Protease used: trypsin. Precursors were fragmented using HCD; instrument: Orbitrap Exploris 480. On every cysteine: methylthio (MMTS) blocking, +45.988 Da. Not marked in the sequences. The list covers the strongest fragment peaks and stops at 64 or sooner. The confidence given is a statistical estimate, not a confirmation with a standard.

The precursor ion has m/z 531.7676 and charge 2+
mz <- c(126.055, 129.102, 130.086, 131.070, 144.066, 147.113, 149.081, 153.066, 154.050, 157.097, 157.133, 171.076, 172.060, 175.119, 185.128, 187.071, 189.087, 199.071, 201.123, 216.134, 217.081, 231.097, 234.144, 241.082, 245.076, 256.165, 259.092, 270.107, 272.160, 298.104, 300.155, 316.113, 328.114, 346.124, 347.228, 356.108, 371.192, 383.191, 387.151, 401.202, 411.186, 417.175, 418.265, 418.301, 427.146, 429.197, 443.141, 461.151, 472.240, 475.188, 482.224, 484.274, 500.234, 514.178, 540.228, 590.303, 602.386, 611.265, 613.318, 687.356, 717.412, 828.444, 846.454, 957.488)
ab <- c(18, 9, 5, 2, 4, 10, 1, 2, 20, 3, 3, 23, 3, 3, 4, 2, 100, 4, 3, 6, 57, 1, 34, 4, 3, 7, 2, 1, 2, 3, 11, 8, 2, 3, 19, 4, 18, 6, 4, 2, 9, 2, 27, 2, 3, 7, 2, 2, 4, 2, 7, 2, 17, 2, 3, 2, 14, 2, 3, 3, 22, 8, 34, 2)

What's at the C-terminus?
K (lysine).

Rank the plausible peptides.
SEEDALAISK
P(correct): 99%

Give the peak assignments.
  129.102 y1-18
  130.086 y1-17
  147.113 y1
  157.133 int(AL-28)
  185.128 int(AL)
  187.071 int(DA)
  189.087 a2
  199.071 b2-18
  201.123 int(IS)
  216.134 y2-18
  217.081 b2
  231.097 int(EE-28)
  234.144 y2
  241.082 int(EE-18)
  245.076 int(ED)
  256.165 int(ALA)
  259.092 int(EE)
  272.160 int(AIS)
  298.104 int(EDA-18)
  300.155 int(DAL)
  316.113 int(EDA)
  328.114 b3-18
  346.124 b3
  347.228 y3
  371.192 int(DALA)
  418.265 y4
  429.197 int(EDAL)
  443.141 b4-18
  461.151 b4
  514.178 b5-18
  602.386 y6
  717.412 y7
  828.444 y8-18
  846.454 y8
  957.488 y9-18

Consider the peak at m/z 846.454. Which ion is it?
The m/z 846.454 peak is y8, meaning the last 8 residues (EDALAISK), charge 1+.